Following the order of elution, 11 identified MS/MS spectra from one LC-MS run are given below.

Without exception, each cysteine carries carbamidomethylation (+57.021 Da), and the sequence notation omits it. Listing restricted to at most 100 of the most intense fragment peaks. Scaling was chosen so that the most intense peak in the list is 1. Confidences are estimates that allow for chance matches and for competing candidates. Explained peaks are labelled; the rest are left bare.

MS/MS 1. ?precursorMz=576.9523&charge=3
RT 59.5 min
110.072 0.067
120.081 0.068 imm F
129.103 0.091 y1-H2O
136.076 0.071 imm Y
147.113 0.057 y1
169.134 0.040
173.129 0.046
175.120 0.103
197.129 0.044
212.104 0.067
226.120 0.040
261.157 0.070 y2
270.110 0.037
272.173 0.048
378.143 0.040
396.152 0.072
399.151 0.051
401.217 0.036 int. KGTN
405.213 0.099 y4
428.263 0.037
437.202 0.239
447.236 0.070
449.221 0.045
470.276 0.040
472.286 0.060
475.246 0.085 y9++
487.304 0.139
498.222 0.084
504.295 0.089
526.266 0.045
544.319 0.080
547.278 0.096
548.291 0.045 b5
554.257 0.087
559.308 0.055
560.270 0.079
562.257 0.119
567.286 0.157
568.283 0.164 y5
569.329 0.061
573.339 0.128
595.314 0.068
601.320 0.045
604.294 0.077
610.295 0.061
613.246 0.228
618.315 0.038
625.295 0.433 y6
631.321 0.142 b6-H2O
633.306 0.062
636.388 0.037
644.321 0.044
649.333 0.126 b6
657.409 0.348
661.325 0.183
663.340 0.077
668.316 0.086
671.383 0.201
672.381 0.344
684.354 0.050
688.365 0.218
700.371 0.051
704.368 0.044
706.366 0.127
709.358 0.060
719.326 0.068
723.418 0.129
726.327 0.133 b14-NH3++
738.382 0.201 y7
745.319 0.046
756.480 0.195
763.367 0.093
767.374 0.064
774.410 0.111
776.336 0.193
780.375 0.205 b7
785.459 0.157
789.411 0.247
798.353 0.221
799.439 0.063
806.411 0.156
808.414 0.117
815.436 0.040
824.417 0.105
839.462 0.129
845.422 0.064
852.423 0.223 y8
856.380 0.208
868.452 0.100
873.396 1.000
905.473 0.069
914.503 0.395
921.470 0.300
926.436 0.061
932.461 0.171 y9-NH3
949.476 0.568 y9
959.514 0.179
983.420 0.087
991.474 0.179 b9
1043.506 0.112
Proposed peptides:
- FKGTNTMPNIGYGSNK | 99%
Another precursor seems to contribute: KGEKDIPGLTDTTVPR, 3+, precursor 576.32. Ions: 175.120 y1; 272.173 y2; 573.339 y5; 688.365 y6; 789.411 y7; 959.514 y9

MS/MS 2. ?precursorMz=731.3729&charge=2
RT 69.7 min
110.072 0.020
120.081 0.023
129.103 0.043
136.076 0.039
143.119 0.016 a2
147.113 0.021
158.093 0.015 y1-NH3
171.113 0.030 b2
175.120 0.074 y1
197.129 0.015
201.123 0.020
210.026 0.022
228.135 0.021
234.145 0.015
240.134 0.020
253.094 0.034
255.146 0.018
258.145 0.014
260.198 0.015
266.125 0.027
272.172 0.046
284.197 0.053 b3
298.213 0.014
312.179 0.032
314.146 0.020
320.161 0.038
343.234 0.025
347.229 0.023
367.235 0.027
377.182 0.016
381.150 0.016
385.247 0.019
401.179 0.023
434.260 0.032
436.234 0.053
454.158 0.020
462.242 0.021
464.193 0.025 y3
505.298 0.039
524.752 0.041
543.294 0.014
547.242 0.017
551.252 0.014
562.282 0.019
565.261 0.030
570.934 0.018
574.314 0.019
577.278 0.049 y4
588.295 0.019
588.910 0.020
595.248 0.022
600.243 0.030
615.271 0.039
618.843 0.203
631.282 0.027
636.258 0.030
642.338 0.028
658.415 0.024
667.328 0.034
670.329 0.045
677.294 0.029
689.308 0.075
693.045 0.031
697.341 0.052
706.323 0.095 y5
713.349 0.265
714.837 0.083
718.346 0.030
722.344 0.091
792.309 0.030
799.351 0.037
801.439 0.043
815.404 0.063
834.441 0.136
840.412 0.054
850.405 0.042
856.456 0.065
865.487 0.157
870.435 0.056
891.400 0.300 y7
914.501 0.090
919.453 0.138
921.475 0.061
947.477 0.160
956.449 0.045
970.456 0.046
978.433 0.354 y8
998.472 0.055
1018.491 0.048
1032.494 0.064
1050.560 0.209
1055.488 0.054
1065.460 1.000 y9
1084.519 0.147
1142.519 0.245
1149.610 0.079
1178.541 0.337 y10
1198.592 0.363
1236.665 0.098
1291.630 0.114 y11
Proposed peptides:
- AVLLSSGQELCER | 99%

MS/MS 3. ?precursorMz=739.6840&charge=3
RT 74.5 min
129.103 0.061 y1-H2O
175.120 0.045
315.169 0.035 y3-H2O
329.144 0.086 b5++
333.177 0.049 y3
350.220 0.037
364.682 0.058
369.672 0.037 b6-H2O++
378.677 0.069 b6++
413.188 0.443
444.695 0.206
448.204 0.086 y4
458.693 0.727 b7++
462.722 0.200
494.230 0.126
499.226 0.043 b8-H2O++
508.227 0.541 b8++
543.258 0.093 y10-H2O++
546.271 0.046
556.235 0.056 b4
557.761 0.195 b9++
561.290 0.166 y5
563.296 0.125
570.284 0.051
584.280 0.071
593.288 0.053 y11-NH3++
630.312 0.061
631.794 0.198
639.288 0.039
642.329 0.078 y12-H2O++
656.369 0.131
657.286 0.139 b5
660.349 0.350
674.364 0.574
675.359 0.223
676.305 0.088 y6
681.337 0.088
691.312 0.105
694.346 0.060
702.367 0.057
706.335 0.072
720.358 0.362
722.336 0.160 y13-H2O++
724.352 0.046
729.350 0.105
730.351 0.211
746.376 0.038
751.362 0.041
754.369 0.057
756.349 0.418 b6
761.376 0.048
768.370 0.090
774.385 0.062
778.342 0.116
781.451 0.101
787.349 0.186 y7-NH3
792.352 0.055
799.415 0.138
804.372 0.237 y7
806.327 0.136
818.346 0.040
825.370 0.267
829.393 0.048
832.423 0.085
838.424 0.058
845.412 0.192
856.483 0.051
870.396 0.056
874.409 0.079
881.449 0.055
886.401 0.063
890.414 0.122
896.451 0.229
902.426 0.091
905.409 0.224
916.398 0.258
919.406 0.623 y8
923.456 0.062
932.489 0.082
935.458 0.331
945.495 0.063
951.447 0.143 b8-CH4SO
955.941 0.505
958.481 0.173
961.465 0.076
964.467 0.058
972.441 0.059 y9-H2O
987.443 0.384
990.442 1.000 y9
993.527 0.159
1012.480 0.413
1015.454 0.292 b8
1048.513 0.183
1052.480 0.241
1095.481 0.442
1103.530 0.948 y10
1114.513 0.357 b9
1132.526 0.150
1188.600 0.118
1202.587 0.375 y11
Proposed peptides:
- M(ox)RHDTVCVVLADQDLDEGK | 99%

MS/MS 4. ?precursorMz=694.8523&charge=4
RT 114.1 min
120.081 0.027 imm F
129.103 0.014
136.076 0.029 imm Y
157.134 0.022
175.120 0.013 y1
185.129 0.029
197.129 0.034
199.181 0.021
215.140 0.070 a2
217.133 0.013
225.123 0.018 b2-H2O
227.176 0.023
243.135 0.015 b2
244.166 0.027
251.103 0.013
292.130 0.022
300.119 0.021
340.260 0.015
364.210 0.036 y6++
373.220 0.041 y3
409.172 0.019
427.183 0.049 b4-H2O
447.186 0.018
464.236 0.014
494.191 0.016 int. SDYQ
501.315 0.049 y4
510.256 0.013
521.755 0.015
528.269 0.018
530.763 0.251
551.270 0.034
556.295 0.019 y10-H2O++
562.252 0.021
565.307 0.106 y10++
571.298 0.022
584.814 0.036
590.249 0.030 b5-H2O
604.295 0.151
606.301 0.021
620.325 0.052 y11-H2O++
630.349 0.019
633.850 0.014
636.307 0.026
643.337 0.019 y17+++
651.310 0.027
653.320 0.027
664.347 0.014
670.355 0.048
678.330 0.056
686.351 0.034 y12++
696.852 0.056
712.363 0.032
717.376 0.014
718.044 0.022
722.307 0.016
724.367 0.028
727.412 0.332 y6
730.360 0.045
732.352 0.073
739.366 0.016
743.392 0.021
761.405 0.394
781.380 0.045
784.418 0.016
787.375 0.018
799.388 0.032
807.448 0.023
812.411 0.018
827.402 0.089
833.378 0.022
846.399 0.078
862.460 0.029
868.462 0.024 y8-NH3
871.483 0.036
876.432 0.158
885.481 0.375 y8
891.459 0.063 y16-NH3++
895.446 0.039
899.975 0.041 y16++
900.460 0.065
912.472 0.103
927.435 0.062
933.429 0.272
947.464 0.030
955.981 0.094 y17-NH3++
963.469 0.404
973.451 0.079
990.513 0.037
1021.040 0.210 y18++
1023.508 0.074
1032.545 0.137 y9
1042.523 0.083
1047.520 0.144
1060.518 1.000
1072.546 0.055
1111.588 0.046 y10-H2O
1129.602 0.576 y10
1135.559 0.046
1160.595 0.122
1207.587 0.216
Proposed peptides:
- EISDYQLEADKLNQPFGTPEKPTR | 99%

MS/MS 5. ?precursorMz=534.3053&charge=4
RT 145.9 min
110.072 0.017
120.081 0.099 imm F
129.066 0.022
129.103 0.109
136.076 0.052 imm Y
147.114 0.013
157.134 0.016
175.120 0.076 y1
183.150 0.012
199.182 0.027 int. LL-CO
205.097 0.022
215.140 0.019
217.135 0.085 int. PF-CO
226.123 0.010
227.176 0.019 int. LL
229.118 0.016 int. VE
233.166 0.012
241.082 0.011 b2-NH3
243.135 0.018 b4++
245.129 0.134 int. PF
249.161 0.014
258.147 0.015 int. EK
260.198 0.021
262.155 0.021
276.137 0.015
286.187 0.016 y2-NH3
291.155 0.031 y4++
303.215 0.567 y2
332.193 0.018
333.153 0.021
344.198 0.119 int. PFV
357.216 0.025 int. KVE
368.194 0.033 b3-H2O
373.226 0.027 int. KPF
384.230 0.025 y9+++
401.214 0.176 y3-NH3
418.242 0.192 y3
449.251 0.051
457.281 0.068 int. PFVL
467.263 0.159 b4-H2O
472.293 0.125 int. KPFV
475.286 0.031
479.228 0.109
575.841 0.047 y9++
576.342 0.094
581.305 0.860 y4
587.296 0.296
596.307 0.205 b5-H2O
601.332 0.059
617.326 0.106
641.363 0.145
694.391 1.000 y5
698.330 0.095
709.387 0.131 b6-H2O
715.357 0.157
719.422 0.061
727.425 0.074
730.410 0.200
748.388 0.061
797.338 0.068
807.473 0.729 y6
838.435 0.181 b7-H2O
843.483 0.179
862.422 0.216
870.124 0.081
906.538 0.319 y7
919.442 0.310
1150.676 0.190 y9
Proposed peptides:
- EQKVELEKPFVLLYDKR | 99%

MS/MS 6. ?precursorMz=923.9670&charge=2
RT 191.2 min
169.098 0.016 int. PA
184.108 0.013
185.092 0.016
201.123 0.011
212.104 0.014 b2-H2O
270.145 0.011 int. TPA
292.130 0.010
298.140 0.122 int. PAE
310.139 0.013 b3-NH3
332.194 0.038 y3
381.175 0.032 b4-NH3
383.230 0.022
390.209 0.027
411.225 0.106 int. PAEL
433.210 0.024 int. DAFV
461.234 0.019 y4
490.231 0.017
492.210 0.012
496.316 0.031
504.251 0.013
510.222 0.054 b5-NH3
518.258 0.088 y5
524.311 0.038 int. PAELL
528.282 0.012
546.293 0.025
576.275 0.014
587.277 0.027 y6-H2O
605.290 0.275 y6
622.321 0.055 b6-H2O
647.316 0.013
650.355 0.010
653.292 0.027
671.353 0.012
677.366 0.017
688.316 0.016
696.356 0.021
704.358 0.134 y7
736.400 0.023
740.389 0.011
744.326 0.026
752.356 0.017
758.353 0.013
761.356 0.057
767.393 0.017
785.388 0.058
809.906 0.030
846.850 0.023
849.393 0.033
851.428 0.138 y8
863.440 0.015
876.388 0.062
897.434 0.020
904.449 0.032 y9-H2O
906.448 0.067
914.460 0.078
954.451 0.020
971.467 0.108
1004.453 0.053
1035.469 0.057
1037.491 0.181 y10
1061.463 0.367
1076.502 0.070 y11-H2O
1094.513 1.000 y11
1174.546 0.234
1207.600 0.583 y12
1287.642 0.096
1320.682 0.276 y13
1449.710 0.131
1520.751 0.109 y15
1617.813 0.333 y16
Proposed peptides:
- QTPAELLGDAFVSGEGQK | 99%

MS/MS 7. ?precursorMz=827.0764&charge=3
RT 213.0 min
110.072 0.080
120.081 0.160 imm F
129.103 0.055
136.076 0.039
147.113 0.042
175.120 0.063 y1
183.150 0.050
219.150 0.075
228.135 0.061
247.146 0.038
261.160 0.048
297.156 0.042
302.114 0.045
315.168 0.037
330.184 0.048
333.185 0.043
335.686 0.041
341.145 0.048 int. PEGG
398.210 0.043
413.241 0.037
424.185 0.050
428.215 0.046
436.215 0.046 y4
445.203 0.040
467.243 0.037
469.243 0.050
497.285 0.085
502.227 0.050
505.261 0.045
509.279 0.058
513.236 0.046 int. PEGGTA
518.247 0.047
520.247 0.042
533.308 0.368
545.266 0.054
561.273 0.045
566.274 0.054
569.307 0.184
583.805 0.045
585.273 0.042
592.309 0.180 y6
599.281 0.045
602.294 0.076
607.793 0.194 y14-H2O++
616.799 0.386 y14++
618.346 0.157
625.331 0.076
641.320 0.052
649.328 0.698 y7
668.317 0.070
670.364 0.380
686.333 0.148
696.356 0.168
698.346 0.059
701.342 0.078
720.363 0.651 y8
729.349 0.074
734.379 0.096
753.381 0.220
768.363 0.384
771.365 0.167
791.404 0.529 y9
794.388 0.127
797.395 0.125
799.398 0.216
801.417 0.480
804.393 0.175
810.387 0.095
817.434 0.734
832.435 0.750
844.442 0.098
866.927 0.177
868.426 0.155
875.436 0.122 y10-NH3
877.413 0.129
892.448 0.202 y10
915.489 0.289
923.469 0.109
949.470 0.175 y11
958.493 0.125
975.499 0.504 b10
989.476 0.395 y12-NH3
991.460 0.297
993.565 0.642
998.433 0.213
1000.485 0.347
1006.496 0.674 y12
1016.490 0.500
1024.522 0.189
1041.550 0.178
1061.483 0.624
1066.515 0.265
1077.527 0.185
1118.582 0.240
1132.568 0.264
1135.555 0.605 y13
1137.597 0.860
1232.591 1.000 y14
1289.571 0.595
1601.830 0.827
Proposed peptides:
- GFSEALGSLLSGGAPEGGTAAGGVSSSR | 90%
Another precursor seems to contribute: LNSVQSSERPLFLVHPIEGSTTVFHSLASR, 4+, precursor 827.94. Ions: 228.135 b2; 315.168 b3; 533.308 y5; 670.364 y6; 817.434 y7; 1601.830 y15

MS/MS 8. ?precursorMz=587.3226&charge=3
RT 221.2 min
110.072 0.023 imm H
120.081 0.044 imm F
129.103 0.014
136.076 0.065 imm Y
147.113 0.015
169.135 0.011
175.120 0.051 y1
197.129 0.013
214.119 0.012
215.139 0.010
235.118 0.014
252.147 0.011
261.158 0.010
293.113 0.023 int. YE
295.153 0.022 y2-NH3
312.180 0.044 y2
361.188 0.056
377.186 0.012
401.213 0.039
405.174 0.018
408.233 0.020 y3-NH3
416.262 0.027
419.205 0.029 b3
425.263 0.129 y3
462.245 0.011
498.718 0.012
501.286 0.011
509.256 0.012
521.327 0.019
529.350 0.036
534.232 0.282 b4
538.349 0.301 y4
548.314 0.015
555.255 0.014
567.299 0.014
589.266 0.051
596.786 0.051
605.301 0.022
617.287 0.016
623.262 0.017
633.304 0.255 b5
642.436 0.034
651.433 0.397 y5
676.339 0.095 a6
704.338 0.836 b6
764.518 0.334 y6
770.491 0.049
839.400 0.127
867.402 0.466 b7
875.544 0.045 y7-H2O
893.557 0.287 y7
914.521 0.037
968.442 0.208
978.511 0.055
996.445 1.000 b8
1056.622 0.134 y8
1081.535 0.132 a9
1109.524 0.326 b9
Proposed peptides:
- RFDDVAYELLLLHR | 99%

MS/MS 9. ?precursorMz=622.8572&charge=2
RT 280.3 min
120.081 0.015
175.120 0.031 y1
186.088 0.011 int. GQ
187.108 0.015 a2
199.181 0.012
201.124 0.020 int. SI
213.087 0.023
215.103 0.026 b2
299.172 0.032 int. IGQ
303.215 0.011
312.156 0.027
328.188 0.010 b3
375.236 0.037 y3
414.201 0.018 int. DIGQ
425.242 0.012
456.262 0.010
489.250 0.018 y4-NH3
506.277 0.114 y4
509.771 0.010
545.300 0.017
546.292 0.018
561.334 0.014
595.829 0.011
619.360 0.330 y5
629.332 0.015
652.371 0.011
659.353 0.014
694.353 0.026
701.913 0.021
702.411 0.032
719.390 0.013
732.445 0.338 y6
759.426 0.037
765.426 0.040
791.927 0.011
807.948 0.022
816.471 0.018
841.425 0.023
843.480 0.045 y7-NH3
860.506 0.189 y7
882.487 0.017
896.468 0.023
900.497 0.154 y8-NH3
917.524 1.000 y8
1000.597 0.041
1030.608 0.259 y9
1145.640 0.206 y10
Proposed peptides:
- VDIGQILMSIR | 99%

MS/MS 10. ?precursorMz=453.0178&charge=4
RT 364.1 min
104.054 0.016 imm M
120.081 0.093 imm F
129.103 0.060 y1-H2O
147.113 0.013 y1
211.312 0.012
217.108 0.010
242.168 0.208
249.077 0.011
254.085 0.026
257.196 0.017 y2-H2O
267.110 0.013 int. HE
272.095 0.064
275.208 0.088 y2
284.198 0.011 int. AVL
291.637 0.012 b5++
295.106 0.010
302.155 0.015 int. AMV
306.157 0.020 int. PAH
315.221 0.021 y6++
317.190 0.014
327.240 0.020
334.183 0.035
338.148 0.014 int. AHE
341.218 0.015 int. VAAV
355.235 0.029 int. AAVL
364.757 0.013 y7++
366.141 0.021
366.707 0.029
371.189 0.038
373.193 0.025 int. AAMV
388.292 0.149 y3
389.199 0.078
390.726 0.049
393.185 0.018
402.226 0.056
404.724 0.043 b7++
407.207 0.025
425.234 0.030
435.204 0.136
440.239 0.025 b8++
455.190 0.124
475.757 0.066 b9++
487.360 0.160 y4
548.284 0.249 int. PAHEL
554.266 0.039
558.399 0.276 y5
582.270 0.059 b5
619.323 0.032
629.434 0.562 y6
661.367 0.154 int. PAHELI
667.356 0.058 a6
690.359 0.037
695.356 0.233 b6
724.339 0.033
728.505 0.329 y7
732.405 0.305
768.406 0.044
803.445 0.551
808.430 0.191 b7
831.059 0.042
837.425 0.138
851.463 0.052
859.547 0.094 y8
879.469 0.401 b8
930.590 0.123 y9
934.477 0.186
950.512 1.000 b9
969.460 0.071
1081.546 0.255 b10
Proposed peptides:
- FPAHELIAAMVAAVLKK | 98%

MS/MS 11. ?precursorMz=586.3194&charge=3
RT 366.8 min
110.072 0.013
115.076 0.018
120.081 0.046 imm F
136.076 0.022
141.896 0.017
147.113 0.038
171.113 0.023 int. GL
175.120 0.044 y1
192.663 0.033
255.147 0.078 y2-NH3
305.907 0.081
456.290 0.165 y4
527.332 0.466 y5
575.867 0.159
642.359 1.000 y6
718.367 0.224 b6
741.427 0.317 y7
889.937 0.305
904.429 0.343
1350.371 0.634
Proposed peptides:
- SPCFLLQGLVDALAPR | 90%

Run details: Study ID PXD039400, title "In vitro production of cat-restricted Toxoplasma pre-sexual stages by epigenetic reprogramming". The study covers Homo sapiens and Toxoplasma gondii RH. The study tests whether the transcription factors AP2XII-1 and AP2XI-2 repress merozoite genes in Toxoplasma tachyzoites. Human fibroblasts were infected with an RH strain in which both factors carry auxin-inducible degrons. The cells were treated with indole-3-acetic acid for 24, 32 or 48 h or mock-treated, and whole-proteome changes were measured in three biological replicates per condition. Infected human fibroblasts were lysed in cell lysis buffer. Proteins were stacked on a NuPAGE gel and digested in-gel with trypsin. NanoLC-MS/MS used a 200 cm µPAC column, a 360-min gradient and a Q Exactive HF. Experimental condition: strain: RH AP2XII-1 mAID / AP2XI-2 mAID; material: infected human foreskin fibroblast cells; genotype: AP2XII-1 and AP2XI-2 conditional double knockdown (auxin-inducible degron); treatment: indole-3-acetic acid (AP2 depletion); time: 48 h; medium: DMEM with 10% fetal bovine serum. The protease here was trypsin. Measured on Q Exactive HF.